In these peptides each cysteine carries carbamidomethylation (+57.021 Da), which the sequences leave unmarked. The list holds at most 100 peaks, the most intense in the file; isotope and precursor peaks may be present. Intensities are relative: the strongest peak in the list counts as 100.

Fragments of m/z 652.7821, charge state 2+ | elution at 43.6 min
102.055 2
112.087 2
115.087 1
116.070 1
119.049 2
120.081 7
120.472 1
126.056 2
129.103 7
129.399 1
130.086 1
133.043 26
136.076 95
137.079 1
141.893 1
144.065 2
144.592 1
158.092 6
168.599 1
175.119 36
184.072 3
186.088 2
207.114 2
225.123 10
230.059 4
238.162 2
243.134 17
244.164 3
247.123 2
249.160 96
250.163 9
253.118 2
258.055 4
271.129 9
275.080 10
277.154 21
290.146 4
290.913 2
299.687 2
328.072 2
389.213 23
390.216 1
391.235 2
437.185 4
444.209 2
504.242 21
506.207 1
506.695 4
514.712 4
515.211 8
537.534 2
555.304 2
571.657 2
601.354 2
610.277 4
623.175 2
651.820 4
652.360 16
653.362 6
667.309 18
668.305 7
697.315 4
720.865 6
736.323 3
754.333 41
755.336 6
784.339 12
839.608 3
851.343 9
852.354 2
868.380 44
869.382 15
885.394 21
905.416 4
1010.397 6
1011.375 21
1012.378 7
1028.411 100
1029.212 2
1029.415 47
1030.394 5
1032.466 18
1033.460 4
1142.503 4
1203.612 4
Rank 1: YICNSYDVDR
Estimated confidence: 0.99
Modifications: only the fixed ones; Explained intensity: 72%; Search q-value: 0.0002; Neutral mass: 1303.550 Da; Order not shown by the fragments: Y1-I2
Identified fragments: 112.087 imm R-17, 133.043 imm C(cam), 136.076 imm Y, 137.079 imm Y isotope, 158.092 y1-17, 175.119 y1, 249.160 a2, 250.163 a2 isotope, 275.080 int(CN), 277.154 b2, 290.146 y2, 389.213 y3, 390.216 y3 isotope, 437.185 b3, 504.242 y4, 514.712 y8(2+), 667.309 y5, 736.323 y6-18, 754.333 y6, 755.336 y6 isotope, 868.380 y7, 869.382 y7 isotope, 1010.397 y8-18, 1011.375 y8-17, 1012.378 y8-17 isotope, 1028.411 y8, 1029.415 y8 isotope

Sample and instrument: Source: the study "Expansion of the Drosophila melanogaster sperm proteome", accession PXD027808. Sampled organism(s): Drosophila melanogaster. Experimental condition: strain: w1118; material: sperm from seminal vesicles; time: 7 days old; medium: cornmeal medium. Enzymatic digestion was performed using trypsin. The instrument was Q Exactive.